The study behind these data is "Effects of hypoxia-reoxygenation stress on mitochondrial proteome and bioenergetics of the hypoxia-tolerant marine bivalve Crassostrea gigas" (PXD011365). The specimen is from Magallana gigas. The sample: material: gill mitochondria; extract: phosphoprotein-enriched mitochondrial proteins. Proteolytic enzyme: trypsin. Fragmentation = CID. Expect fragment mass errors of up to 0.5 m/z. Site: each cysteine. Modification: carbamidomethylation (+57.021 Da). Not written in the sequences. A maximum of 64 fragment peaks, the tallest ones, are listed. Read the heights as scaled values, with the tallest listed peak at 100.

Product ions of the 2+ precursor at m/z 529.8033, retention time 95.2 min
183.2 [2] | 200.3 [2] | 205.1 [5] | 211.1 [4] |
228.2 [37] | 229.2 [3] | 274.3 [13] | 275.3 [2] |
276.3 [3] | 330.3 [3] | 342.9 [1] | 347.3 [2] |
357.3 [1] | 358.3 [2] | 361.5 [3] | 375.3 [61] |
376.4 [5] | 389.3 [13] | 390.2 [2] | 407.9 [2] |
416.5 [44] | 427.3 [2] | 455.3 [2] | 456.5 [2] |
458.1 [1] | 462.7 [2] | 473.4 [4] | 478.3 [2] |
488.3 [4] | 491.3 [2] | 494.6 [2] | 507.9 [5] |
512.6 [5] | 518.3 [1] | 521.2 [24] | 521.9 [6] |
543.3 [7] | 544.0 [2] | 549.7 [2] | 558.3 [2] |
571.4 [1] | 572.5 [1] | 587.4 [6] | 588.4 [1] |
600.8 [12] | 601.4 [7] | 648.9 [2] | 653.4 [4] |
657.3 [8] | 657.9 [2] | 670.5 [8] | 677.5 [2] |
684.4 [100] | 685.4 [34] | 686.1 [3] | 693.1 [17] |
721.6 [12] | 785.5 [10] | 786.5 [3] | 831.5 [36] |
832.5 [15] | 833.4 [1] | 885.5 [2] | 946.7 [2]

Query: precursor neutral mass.
Result 1057.592 Da; calc: (m/z − 1.00728) × 2.

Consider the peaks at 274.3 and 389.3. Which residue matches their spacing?
Observed difference: 115.0. Matching residue: aspartate (D). Residue mass: 115.0.

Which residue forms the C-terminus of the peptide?
Residue: arginine (R).

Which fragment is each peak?
ion	m/z
y2+ +VR	274.3
y3+ +D	389.3
y4+ +V	488.3
y5+ +V	587.4
y6+ +P	684.4
y7+ +F	831.5
y7++	416.5
y8++ +N	473.4
b2+ +LN	228.2
b3+ +F	375.3
b5+ +PV	571.4
b6+ +V	670.5
b7+ +D	785.5
b2-NH3+	211.1
b4-NH3+	455.3
b6-NH3+	653.4
b3+ M+1	376.4
y3+ M+1	390.2
y5+ M+1	588.4
y6+ M+1	685.4
b7+ M+1	786.5
y7+ M+1	832.5

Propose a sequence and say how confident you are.
1. LNFPVVDVR (99%)